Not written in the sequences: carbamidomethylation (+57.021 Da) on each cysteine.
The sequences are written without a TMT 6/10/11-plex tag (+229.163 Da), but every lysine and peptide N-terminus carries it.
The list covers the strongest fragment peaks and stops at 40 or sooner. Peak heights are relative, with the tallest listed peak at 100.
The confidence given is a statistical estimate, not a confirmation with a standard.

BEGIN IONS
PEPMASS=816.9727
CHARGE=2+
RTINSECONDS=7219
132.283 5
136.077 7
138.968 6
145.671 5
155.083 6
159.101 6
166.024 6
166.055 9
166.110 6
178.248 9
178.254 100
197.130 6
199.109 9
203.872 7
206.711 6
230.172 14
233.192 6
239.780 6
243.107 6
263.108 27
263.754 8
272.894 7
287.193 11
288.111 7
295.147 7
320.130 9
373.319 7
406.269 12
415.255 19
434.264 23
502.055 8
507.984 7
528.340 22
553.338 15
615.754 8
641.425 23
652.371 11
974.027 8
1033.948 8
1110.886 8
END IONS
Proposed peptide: NAILPVITYVGPM[Oxidation] (98%)
Modifications: oxidation on M13; Monoisotopic mass: 1631.9160 Da; Matched intensity: 29%; Bond coverage: 6 of 12; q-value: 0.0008; Peptide ends: one end was not made by the enzyme
Annotation: imm(Y) = 136.077, y1 = 166.055, y2-CH4SO = 199.109, tag ion = 230.172, y2 = 263.108, y3 = 320.130, b2 = 415.255, b3 = 528.340, b4 = 641.425

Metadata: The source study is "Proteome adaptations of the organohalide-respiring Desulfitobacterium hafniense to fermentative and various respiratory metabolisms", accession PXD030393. Origin (species): Desulfitobacterium hafniense DCB-2. Sample details: strain: DCB-2; material: cells; extract: OFF-Gel peptide fraction; fraction: 04. The peptides result from digestion with trypsin. Instrument: Orbitrap Fusion Lumos; fragmentation: HCD.